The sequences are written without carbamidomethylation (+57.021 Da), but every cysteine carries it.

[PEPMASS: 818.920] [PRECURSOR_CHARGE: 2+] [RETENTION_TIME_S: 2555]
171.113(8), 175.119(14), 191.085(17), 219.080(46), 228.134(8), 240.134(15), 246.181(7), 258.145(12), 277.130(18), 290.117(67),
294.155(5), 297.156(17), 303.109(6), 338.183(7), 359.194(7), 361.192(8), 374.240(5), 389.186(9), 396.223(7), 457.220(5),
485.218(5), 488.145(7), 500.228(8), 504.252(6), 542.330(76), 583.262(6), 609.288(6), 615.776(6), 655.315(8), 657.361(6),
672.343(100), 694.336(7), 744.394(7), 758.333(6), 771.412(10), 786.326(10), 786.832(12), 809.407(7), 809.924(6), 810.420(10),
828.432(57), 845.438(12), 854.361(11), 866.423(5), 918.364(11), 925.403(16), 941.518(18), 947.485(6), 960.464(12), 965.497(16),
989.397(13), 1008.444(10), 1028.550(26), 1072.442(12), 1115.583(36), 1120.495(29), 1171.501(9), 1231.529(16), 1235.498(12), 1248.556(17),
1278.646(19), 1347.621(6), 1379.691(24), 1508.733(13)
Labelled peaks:
  175.12 y1+ +R
  504.25 y5+
  672.34 y7+ +PA
  771.41 y8+ +V
  828.43 y9+ +G
  941.52 y10+ +L
  1028.55 y11+ +S
  1115.58 y12+ +S
  1278.65 y13+ +Y
  1379.69 y14+ +T
  1508.73 y15+ +E
  258.15 b2+ +KE
  359.19 b3+ +T
  609.29 b5+ +YS
  809.41 b7+ +SL
  866.42 b8+ +G
  965.50 b9+ +V
  655.32 y7-NH3+
  240.13 b2-H2O+
  947.49 b9-H2O+
  171.11 internal-LG
Best candidate: KETYSSLGVPASGNAR
Confidence: 0.99
Lower-ranked matches: -
PTMs: none
Elemental formula: C69H113N21O25
Calculated monoisotopic mass: 1635.8216 Da
Intensity explained: 41%
Bonds covered: 11 of 15
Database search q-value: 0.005
Observed mass: 1635.825 Da

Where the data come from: Peptides were generated by digestion with trypsin. Recorded on Q Exactive.